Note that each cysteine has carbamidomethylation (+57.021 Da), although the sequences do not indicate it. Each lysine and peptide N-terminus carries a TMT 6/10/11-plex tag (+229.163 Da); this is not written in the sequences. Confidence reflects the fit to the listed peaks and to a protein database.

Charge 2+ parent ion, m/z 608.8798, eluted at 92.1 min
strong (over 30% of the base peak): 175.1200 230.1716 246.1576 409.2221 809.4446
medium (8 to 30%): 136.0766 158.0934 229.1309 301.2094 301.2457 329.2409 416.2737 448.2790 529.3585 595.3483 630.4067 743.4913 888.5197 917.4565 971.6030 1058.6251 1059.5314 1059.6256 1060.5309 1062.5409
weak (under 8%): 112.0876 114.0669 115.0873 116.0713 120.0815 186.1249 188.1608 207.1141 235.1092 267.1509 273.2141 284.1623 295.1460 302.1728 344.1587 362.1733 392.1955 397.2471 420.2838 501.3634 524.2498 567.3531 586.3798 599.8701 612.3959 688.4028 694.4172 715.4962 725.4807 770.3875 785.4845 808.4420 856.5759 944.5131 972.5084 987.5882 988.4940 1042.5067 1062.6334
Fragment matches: 175.12 = y1, 246.16 = y2, 688.40 = y6, 888.52 = y8, 329.24 = b1, 416.27 = b2, 529.36 = b3, 630.41 = b4, 743.49 = b5, 856.58 = b6, 971.60 = b7, 158.09 = y1-17, 229.13 = y2-17, 344.16 = y3-17, 612.40 = b4-18, 725.48 = b5-18, 301.25 = a1, 501.36 = a3, 715.50 = a5, 599.87 = prec-18(2+), 284.16 = internal SIT-18, 302.17 = internal SIT, 112.09 = imm. R-17, 230.17 = intact tag
First choice: VSITLIDAR, probability 99%
Modifications: only the fixed ones
Molecular formula: C51[13C]4H98N13[15N]O16
Theoretical neutral mass: 1215.7390 Da
Precursor error: +5.0 ppm
Intensity explained: 52%
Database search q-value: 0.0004
Protein's organism: Desulfitobacterium hafniense
Likely also present: AFFVDYAR/2 at m/z 609.33, with 409.22 = y3, 448.28 = b2, 524.25 = y4, 595.35 = b3, 694.42 = b4, 770.39 = y6, 809.44 = b5, 917.46 = y7, 972.51 = b6

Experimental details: Taxon: Desulfitobacterium hafniense DCB-2. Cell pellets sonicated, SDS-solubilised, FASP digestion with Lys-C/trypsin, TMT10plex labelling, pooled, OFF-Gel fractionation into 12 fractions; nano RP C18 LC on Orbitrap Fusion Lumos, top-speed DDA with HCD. Conditions of this sample: strain: DCB-2; material: cells; extract: OFF-Gel peptide fraction; fraction: 06. Protease used: trypsin. The peptide ions were fragmented by HCD; the mass spectrometer was Orbitrap Fusion Lumos.